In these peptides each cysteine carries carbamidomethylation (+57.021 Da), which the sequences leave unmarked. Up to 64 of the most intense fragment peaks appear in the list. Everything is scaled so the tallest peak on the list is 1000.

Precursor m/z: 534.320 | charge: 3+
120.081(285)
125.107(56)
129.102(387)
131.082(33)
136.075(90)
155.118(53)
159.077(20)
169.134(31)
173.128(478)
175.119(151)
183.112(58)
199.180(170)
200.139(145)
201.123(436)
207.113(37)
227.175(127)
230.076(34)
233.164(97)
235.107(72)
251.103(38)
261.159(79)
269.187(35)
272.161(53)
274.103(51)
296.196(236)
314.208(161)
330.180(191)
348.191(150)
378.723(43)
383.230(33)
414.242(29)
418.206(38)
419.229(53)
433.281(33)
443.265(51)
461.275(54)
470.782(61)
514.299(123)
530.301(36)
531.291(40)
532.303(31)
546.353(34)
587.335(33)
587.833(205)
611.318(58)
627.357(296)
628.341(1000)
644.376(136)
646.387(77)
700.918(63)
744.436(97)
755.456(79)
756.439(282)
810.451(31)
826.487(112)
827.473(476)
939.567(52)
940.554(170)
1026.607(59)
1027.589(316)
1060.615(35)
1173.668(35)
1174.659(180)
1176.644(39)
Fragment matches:
y1 +R: 175.119
y3 +NQ(deam): 418.206
y4 +L: 531.291
y5 +P: 628.341
y6 +K: 756.439
y6++: 378.723
y7 +A: 827.473
y7++: 414.242
y8 +L: 940.554
y8++: 470.782
y9 +S: 1027.589
y9++: 514.299
y10 +F: 1174.659
y10++: 587.833
y11++ +L: 644.376
y12++ +L: 700.918
y13++ +S: 744.436
b2 +LS: 201.123
b3 +L: 314.208
y5-NH3: 611.318
y7-NH3: 810.451
b2-H2O: 183.112
b3-H2O: 296.196
a2: 173.128
int. LL-CO: 199.180
int. AK: 200.139
int. FS-CO: 207.113
int. LL: 227.175
int. LF-CO: 233.164
int. FS: 235.107
int. LF: 261.159
int. SLA: 272.161
int. LFS-H2O: 330.180
int. LFS: 348.191
int. FSLA: 419.229
int. SLLF: 461.275
F immonium: 120.081
Top candidate: LSLLFSLAKPLNQ(deam)R 0.85; or LSLLFSLAKPLN(deam)QR 0.15
Modifications: deamidation on Q13; Formula: C74H125N19O20; Intensity explained: 77%; Bond coverage: 12 of 13; Protein match: Glucosyltransferase-I (gtfB, P08987); Taxon: Streptococcus mutans; Residues the ladder does not order: N12-Q13

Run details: The sample under study is from Streptococcus mutans serotype C. Peptides were generated by digestion with trypsin. The instrument in this experiment was Q Exactive HF.